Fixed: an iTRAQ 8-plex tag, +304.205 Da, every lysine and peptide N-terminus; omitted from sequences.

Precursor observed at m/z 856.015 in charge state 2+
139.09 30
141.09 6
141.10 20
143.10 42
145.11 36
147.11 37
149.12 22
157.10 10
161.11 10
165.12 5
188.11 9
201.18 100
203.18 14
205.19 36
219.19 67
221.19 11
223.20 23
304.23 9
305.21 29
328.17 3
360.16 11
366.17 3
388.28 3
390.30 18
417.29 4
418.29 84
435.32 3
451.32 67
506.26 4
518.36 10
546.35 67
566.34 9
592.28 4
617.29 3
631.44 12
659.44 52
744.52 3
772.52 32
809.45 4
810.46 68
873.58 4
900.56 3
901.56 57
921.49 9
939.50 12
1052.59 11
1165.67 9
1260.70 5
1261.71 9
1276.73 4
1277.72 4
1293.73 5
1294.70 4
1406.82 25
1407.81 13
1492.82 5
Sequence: LQLLEPFDK 0.99
Calculated mass: 1710.0177 Da; Bond coverage: 7 of 8; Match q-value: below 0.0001; Precursor neutral mass: 1710.015 Da; Order not shown by the fragments: P6-F7
Peak labels: whole tag (305.21), int(PFD) (360.16), a_1+ (390.30), b_1+ (418.29), y_1+ (451.32), a_2+ (518.36), b_2+ (546.35), y_2+ (566.34), a_3+ (631.44), b_3+ (659.44), a_4+ (744.52), b_4+ (772.52), y_4+ (810.46), b_5+ (901.56), y_5-H2O+ (921.49), y_5+ (939.50), y_6+ (1052.59), y_7+ (1165.67), b_8+ (1260.70), y_8+ (1293.73)

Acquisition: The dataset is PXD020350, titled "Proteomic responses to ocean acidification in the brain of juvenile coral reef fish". The sample under study is from Acanthochromis polyacanthus. Experimental condition: material: whole brain; time: juvenile, 5 weeks old; extract: protein, tryptic peptides, SCX fractionated; mixed channels: control and elevated CO2 (short-term, long-term, inter-generational) for sensitive and tolerant parental phenotypes. The enzyme used for digestion was trypsin. The mass spectrometer used for acquisition was Q Exactive HF.